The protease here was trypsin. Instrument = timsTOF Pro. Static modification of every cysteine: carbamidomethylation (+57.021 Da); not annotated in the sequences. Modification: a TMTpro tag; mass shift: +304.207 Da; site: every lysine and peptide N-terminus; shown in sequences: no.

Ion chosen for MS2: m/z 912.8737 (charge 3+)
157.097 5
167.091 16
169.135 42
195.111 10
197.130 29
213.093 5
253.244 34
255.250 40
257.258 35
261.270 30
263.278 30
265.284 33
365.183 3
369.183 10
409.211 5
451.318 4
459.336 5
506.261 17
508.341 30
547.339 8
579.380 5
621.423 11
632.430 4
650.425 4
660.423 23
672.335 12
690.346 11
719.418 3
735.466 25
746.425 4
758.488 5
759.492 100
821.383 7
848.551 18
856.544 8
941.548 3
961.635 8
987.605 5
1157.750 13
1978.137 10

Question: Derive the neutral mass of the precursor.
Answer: By the relation M = (m/z − 1.00728) × 3, M is 2735.599 Da.

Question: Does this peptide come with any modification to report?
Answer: None.

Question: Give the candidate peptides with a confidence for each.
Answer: LEIVPPPVDPSMPVILNIGK - almost certain

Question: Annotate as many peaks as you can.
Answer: 451.318 is y1+, 508.341 is y2+, 621.423 is y3+, 735.466 is y4+, 848.551 is y5+, 961.635 is y6+, 1157.750 is y8+, 579.380 is y8++, 1978.137 is y16+, 547.339 is b2+, 660.423 is b3+, 759.492 is b4+, 856.544 is b5+, 632.430 is a3+, 506.261 is int. PPPVD, 650.425 is int. PVILNI

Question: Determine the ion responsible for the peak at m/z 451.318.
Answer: That peak, m/z 451.318, is y1+: the last residue (K), charge 1+.

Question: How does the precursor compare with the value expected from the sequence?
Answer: The theoretical m/z is 912.8792, which gives an error of -6.0 ppm.